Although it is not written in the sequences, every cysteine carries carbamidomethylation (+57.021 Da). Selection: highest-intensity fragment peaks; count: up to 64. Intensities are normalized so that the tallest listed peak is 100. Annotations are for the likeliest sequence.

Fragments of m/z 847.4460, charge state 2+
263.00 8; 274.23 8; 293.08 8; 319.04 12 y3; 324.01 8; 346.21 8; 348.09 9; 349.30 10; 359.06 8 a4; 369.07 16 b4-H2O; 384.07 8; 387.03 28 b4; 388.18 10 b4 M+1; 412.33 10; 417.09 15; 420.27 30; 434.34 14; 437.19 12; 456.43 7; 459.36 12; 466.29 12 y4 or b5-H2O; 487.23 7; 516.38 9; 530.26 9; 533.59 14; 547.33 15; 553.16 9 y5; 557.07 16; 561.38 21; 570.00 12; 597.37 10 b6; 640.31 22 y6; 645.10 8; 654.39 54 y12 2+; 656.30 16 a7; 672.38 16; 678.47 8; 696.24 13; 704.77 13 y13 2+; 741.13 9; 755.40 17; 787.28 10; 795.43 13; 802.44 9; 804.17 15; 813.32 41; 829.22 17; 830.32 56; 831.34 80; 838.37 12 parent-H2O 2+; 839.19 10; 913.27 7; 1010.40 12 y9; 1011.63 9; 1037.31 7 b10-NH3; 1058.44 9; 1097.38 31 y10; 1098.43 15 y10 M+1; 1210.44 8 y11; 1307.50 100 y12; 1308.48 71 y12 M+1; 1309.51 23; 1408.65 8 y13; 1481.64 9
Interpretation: ATLTPISNQQSSFTAK
Estimated confidence: 99%
Mods: none; Share of listed intensity explained: 42%; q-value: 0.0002; From protein: Flagellar hook-associated protein 2 (fliD, P58297); Position in protein: 28-43; Organism: Escherichia coli; Neutral mass: 1692.877 Da; Stretches of unproven order: A1-L3, N8-Q10, S12-F13, T14-K16

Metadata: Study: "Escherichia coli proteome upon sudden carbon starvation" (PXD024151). The sample derives from Escherichia coli. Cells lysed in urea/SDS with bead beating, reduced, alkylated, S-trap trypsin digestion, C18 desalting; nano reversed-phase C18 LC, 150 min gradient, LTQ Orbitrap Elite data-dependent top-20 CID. Sample conditions: material: cells. Enzymatic digestion was performed using trypsin. Mass spectrometer: LTQ Orbitrap Elite. Fragmentation method: CID. Fragment m/z values are accurate only to about 0.5.